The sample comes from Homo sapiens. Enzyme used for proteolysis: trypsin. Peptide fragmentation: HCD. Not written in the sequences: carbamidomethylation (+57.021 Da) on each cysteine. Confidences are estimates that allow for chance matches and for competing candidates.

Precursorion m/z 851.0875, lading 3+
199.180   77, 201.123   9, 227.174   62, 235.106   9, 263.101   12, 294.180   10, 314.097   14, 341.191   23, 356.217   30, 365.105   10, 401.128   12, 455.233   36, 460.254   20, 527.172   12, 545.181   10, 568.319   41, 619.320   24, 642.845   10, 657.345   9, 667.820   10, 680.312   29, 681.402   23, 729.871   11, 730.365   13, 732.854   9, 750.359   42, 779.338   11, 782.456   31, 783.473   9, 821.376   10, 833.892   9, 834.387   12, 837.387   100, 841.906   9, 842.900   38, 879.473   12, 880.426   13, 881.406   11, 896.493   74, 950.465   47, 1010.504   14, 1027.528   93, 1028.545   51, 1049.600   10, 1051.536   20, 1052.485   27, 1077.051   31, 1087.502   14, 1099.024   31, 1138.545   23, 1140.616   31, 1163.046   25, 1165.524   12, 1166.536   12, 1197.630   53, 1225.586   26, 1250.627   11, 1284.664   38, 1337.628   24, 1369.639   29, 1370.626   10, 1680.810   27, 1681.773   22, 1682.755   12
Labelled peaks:
  837.387 y7
  199.180 a2
  227.174 b2
  950.465 y8
  750.359 y6
  356.217 b3
  1369.639 y13
  1680.810 y16
  1052.485 b20-NH3 2+
  1225.586 y11
  1163.046 y21 2+
  619.320 y5
  1138.545 y10
  1051.536 y9
  1010.504 b19 2+
  294.180 y2
  1049.600 b9-H2O
Likeliest peptide: LLELCNKPVDGSSSTLSMSTHFK [very strong]
PTMs: only the fixed ones; Protein's organism: Homo sapiens; Precursor neutral mass: 2550.241 Da